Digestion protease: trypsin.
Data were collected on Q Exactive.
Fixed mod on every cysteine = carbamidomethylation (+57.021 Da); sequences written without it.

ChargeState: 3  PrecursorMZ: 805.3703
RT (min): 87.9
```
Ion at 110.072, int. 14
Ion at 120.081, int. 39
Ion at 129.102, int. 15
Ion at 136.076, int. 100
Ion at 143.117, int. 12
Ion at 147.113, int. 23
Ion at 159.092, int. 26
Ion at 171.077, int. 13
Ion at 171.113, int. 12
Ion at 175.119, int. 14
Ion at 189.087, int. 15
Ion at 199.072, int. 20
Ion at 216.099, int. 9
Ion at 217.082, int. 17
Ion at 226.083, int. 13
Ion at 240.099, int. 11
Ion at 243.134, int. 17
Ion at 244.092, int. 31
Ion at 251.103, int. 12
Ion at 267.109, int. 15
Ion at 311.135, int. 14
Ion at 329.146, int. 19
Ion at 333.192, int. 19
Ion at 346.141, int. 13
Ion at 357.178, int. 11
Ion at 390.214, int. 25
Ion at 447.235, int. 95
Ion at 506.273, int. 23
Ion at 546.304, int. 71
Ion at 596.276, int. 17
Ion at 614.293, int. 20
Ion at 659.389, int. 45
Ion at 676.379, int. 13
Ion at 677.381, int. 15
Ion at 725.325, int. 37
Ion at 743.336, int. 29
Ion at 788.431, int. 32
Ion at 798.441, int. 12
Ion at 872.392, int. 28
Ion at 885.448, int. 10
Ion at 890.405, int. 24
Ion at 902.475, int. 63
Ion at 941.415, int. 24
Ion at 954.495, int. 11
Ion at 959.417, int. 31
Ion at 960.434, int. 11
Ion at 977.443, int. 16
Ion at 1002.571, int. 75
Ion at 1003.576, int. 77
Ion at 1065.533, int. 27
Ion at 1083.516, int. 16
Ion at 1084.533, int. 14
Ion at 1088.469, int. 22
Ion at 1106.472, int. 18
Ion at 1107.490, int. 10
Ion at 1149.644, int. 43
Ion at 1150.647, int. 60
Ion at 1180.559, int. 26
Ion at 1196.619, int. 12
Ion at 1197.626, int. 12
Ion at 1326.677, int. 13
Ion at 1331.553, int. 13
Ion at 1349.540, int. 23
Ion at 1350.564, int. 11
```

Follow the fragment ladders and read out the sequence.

Precursor record: m/z 805.3703 | charge 3+ | neutral mass 2413.089 Da.

y-ion series, C-terminus onward, starting at 19.018 (water plus a proton):
y1 147.113: +128.095 = K
y2 333.192: +186.079 = W
y3 390.214: +57.022 = G
y4 447.235: +57.021 = G
y5 546.304: +99.069 = V
y6 659.389: +113.085 = L/I
y7 788.431: +129.042 = E
y8 902.475: +114.044 = N
y9 1065.533: +163.058 = Y
y10 1180.559: +115.026 = D
Whole peptide (MH+) minus the last y ion: 1233.54 = an unresolved gap

Here is the b series, read from the N-terminus and starting from a proton (1.007):
b2 217.082: +216.075 = a gap that fits D + T, or E + S (order open)
b? 614.293: +397.211 = an unresolved gap
b? 743.336: +129.043 = E
b? 890.405: +147.069 = F
b? 977.443: +87.038 = S
b? 1106.472: +129.029 = E

From b 1106.472, y 1180.559 and the neutral mass: 128.07 = Q

Partial sequence: {216.075}{397.211}EFSEQDYNELVGGWK. Each L may be isoleucine.

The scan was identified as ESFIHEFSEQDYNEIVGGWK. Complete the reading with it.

216.075 = ES (calculated 216.075)
397.211 = FIH (calculated 397.211)
The whole peptide comes to 2413.086 Da, against 2413.089 measured.

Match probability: 0.99
Fragment ions: 110.072 -> imm(H), 120.081 -> imm(F), 129.102 -> y1-H2O, 136.076 -> imm(Y), 147.113 -> y1, 159.092 -> imm(W), 189.087 -> a2, 199.072 -> b2-H2O, 216.099 -> QD-CO internal, 217.082 -> b2, 243.134 -> EI internal, 244.092 -> QD internal, 267.109 -> HE internal, 333.192 -> y2, 346.141 -> b3-H2O, 357.178 -> NEI internal, 390.214 -> y3, 447.235 -> y4, 546.304 -> y5, 596.276 -> b5-H2O, 614.293 -> b5, 659.389 -> y6, 725.325 -> b6-H2O, 743.336 -> b6, 788.431 -> y7, 872.392 -> b7-H2O, 885.448 -> y8-NH3, 890.405 -> b7, 902.475 -> y8, 959.417 -> b8-H2O, 960.434 -> y16-H2O 2+, 977.443 -> b8, 1065.533 -> y9, 1088.469 -> b9-H2O, 1106.472 -> b9, 1180.559 -> y10, 1331.553 -> b11-H2O